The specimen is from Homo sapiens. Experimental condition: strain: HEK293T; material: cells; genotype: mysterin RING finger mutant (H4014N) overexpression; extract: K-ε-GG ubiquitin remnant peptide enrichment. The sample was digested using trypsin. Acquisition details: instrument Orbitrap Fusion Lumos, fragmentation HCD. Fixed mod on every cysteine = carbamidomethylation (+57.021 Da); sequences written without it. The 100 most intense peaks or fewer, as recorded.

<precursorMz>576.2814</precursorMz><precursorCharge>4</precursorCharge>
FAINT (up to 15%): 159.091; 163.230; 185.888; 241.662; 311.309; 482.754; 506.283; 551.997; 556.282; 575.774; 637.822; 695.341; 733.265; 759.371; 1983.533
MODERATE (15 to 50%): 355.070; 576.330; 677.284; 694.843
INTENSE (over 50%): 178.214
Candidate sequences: {"LK(gg)NWEEGGYFNTDKPHPR": "90%"}
Intensity explained: 32%
Bond coverage: 6 of 17
Source protein: Fatty acid CoA ligase Acsl3 (ACSL3, O95573)
Protein positions: 508-525
Order taken from the database: L1-E5, N11-K14, P15-R18
Fragment matches: y4 (506.28), y8^2 (482.75), y9^2 +F (556.28), y10^2 +Y (637.82), y12^2 +GG (694.84), y13^2 +E (759.37), imm. W (159.09), y12^2 isotope (695.34)